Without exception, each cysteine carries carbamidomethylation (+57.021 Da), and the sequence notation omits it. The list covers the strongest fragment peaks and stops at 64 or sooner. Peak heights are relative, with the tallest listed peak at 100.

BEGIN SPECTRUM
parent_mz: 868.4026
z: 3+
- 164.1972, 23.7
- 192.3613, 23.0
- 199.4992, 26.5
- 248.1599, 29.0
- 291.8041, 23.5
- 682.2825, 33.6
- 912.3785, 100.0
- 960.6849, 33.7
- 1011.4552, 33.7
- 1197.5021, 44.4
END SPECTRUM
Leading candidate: YGLPDSLAILSEM[Oxidation]GEVTEGMMDTK [60%]; something unlisted [40%]
Measured neutral mass: 2602.186 Da
Annotated peaks: 248.1599 is y(2)+, 682.2825 is y(6)+, 912.3785 is y(8)+, 1011.4552 is y(9)+, 1197.5021 is y(11)+

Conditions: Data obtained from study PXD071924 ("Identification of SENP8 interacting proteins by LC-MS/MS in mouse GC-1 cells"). The sample material stems from Mus musculus. Sample details: strain: GC-1 spermatogonial cell line; material: cell lysate; extract: anti-Flag immunoprecipitation, in-gel digest. The enzyme used for digestion was trypsin. The measurements were made on Orbitrap Fusion Lumos. Peaks come from MaxQuant's processed lists, in which most multiply charged fragments are given as 1+.